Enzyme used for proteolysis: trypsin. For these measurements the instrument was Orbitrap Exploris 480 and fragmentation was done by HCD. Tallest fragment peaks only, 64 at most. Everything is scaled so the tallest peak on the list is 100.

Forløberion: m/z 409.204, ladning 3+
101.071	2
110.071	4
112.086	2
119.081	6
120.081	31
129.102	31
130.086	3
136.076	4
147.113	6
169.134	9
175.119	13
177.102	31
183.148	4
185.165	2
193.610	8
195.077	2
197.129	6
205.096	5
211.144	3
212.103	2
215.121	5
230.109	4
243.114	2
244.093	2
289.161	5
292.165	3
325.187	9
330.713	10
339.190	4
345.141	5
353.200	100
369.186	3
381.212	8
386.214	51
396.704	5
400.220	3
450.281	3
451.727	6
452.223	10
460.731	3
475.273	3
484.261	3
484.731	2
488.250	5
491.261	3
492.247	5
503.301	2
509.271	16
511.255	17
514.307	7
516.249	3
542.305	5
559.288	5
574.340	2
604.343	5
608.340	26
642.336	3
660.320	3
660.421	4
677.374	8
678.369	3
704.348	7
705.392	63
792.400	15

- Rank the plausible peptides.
  GFTQDYKPGGR (prob. 99%)

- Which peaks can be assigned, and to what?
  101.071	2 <Q immonium>
110.071	4 <?>
112.086	2 <R-NH3 immonium>
119.081	6 <?>
120.081	31 <F immonium>
129.102	31 <?>
130.086	3 <?>
136.076	4 <Y immonium>
147.113	6 <?>
169.134	9 <?>
175.119	13 <y1>
177.102	31 <a2>
183.148	4 <?>
185.165	2 <?>
193.610	8 <y4++>
195.077	2 <?>
197.129	6 <?>
205.096	5 <b2>
211.144	3 <?>
212.103	2 <int PGG>
215.121	5 <?>
230.109	4 <?>
243.114	2 <?>
244.093	2 <?>
289.161	5 <y3>
292.165	3 <?>
325.187	9 <?>
330.713	10 <?>
339.190	4 <y6++>
345.141	5 <int TQD>
353.200	100 <?>
369.186	3 <y4-NH3>
381.212	8 <?>
386.214	51 <y4>
396.704	5 <y7++>
400.220	3 <?>
450.281	3 <?>
451.727	6 <y8-H2O++>
452.223	10 <y8-NH3++>
460.731	3 <y8++>
475.273	3 <?>
484.261	3 <?>
484.731	2 <?>
488.250	5 <?>
491.261	3 <?>
492.247	5 <?>
503.301	2 <?>
509.271	16 <?>
511.255	17 <y9++>
514.307	7 <y5>
516.249	3 <?>
542.305	5 <?>
559.288	5 <?>
574.340	2 <?>
604.343	5 <?>
608.340	26 <?>
642.336	3 <?>
660.320	3 <?>
660.421	4 <?>
677.374	8 <y6>
678.369	3 <?>
704.348	7 <?>
705.392	63 <?>
792.400	15 <y7>
Probably mixed in: IPVQYAK (2+, m/z 409.74): y1 147.113, b2 211.144, y3 381.212, y4 509.271, y5 608.340, y6 705.392